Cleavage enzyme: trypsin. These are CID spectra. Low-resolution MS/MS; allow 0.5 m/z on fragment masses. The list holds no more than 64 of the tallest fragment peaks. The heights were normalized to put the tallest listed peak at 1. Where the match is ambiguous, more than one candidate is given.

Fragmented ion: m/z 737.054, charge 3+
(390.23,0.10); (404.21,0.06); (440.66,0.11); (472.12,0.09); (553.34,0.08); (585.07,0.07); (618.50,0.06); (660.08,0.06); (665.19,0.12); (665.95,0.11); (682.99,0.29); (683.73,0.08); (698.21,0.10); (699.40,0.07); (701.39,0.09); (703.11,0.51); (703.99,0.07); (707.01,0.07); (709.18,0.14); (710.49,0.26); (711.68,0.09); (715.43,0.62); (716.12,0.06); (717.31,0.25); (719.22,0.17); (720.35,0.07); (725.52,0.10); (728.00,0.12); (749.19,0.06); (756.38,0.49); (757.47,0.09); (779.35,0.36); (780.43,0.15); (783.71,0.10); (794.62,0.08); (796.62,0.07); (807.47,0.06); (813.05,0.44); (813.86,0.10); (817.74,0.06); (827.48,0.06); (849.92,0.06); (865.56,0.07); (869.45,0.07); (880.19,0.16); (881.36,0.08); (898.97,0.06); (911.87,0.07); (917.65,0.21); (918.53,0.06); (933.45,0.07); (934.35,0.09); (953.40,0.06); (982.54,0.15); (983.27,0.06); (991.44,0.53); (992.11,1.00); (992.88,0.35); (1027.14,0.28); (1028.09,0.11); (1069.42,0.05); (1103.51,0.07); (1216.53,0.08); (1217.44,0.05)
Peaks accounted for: 553.34 y5; 779.35 y7 +PE; 390.23 y7++; 440.66 y8++ +T; 618.50 y11++ +ELL; 682.99 y12++ +E; 756.38 y13++ +F; 813.05 y14++ +L; 869.45 y15++ +L; 934.35 y16++ +E; 991.44 y17++ +D; 1027.14 y18++ +A; 472.12 b4; 698.21 b6 +LL; 1103.51 b9 +FEE; 1216.53 b10 +L; 716.12 b12++ +LT; 982.54 y17-H2O++; 827.48 b7-H2O; 707.01 b12-H2O++; 780.43 y7 13C; 1217.44 b10 13C
ID: (+57.02)-VADELLFEELLTPEGAHIR
Posterior probability: 0.75
Other candidates: something else (confidence 0.25)
Precursor neutral mass: 2208.140 Da